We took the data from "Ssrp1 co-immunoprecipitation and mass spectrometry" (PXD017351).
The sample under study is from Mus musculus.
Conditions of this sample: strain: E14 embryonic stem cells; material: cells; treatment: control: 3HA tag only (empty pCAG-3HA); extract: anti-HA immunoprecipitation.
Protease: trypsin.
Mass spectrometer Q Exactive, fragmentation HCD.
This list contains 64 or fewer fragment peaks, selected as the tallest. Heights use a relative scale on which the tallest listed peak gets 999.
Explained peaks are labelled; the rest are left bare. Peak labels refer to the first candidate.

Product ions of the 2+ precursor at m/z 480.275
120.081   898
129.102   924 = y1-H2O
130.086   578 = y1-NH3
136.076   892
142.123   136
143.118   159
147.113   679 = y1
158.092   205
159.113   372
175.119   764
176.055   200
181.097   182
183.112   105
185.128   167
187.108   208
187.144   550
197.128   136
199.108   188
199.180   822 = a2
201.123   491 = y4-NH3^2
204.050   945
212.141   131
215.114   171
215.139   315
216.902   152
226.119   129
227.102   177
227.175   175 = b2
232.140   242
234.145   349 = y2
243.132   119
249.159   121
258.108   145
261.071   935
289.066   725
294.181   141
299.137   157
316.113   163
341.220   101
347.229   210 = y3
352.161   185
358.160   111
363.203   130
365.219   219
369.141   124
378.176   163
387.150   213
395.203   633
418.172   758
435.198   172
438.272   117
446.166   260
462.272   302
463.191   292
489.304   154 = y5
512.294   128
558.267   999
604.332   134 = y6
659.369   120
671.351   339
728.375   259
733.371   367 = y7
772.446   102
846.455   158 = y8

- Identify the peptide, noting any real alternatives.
  LLEDAALSK [0.99]

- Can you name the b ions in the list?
  b2.

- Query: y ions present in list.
  y1, y2, y3, y5, y6, y7 and y8.

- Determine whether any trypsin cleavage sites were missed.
  Zero.